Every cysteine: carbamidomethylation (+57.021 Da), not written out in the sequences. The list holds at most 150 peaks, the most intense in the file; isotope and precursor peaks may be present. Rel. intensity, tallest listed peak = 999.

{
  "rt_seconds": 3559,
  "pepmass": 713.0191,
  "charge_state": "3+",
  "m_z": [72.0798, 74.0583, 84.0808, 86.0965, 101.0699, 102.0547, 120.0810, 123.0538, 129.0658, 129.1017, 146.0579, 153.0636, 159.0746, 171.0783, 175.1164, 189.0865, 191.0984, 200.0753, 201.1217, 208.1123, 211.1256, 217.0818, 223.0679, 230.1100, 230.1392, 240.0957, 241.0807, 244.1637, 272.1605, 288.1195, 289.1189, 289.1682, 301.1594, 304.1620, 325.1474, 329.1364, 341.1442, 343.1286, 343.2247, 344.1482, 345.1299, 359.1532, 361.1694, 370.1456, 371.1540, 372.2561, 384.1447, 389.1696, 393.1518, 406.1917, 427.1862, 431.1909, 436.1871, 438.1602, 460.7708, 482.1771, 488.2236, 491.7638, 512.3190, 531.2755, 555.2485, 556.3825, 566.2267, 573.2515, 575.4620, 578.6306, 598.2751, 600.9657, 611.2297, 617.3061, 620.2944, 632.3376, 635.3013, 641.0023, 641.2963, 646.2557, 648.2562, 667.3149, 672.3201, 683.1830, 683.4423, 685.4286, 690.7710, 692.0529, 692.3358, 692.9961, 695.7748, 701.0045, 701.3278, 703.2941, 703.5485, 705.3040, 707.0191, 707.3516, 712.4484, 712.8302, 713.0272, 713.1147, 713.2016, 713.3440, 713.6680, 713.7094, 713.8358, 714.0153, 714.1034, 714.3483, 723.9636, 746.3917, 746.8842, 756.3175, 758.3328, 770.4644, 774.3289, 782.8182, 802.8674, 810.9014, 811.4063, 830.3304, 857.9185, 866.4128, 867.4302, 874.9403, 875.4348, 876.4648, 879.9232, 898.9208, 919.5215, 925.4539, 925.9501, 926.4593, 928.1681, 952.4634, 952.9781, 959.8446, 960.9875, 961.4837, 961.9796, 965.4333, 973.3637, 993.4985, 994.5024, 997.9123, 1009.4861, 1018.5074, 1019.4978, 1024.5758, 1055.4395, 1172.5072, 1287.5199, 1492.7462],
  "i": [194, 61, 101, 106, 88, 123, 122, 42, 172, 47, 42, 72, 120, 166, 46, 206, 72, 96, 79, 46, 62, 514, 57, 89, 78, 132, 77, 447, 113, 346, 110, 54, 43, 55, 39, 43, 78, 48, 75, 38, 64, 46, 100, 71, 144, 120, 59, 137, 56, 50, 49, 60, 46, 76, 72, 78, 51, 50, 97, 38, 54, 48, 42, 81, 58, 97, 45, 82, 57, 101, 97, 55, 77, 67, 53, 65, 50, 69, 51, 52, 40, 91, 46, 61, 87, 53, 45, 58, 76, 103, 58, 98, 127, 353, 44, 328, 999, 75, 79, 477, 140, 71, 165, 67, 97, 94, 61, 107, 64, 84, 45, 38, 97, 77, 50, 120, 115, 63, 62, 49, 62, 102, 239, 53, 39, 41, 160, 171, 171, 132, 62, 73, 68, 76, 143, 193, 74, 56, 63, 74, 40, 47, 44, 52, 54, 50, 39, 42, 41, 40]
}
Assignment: TDATQEQTDVESFEALKPK
ID confidence: high
Modified residues: none; Molecular formula: C91H145N23O36; Monoisotopic mass: 2136.0223 Da; Mass error: +6.2 ppm; Bonds covered: 12 of 18; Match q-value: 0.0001; Protein's organism: Haloferax mediterranei; Observed mass: 2136.035 Da
Interpreted peaks: 244.16: y(2) +PK | 372.26: y(3) +K | 556.38: y(5) +AL | 685.43: y(6) +E | 919.52: y(8) +SF | 746.39: y(13) 2+ | 810.90: y(14) 2+ +E | 874.94: y(15) 2+ +Q | 925.45: y(16) 2+ +T | 960.99: y(17) 2+ +A | 1018.51: y(18) 2+ +D | 217.08: b(2) +TD | 288.12: b(3) +A | 389.17: b(4) +T | 646.26: b(6) +QE | 774.33: b(7) +Q | 129.10: y(1)-H2O | 866.41: y(15)-NH3 2+ | 952.46: y(17)-NH3 2+ | 1009.49: y(18)-H2O 2+ | 371.15: b(4)-H2O | 756.32: b(7)-H2O | 973.36: b(9)-NH3 | 1287.52: b(12)-H2O | 189.09: a(2) | 361.17: a(4) | 707.02: prec-H2O 3+ | 707.35: prec-NH3 3+ | 344.15: int DVE | 72.08: imm V | 84.08: imm K-NH3 | 86.10: imm L/I | 101.07: imm Q | 102.05: imm E | 120.08: imm F | 811.41: y(14) 2+ iso1 | 925.95: y(16) 2+ iso1 | 926.46: y(16) 2+ iso2 | 961.48: y(17) 2+ iso1 | 961.98: y(17) 2+ iso2

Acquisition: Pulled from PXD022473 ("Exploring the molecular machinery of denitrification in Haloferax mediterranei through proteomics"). Origin (species): Haloferax mediterranei ATCC 33500. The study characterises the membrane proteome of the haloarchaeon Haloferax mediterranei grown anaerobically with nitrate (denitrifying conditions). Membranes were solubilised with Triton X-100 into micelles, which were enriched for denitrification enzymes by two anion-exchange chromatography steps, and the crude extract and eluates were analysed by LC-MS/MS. The sample: strain: R-4 (ATCC 33500); material: membrane fraction (detergent micelles); genotype: wild type; treatment: anaerobic with 50 mM nitrate (denitrifying); time: 6 days anaerobic incubation; medium: 20% salt water with 0.5% yeast extract; extract: Triton X-100 solubilised membrane proteins; method: reversed-phase peptide LC, positive ESI QTOF, Auto MS/MS. Proteins were subjected to digestion with trypsin. The experiment used CID for fragmentation.